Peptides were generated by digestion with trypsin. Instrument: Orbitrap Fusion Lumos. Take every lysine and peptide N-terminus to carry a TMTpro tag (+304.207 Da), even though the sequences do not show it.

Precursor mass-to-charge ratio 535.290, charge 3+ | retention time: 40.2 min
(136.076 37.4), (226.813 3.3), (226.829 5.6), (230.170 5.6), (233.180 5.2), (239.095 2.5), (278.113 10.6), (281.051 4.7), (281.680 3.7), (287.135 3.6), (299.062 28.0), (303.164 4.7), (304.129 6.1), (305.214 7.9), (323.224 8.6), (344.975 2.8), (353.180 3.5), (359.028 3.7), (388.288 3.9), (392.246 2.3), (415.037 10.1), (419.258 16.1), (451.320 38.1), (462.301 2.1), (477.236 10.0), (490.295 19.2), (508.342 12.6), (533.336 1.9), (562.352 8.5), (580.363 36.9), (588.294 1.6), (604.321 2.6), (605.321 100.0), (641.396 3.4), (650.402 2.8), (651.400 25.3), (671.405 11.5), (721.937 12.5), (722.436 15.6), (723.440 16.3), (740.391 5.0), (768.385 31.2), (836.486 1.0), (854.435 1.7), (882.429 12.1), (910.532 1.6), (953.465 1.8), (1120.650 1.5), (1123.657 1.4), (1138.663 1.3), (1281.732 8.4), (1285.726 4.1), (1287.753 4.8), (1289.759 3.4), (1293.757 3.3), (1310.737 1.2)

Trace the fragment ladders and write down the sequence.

With m/z 535.290 and charge 3+, the precursor has a neutral mass of 1602.848 Da.

y series from the C-terminal end, starting value H2O + H+ (19.018):
y1 451.320: +432.302 = K(+304.21)
y2 580.363: +129.043 = E
y3 651.400: +71.037 = A
y4 722.436: +71.036 = A
y5 836.486: +114.050 = N
Delta (MH+ - last y): 767.37 = residues not identified by this step

Reading the b ions from the N-terminus, with a proton (1.007) as the start:
b1 419.258: +418.251 = N with the terminal +304.21
b2 490.295: +71.037 = A
b3 605.321: +115.026 = D
b4 768.385: +163.064 = Y
b5 882.429: +114.044 = N
b6 953.465: +71.036 = A
Difference between MH+ less water and the last b ion: 632.38 = residues not identified by this step

Answer: the peptide is NADYNAAEK, with calculated mass 1602.850 Da.

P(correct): 0.99
Annotation: 136.076: imm Y, 278.113: internal-YN, 281.680: y2-H2O++, 305.214: whole tag, 419.258: b1, 451.320: y1, 462.301: a2, 490.295: b2, 562.352: y2-H2O, 580.363: y2, 588.294: b3-NH3, 605.321: b3, 651.400: y3, 722.436: y4, 740.391: a4, 768.385: b4, 836.486: y5, 854.435: a5, 882.429: b5, 953.465: b6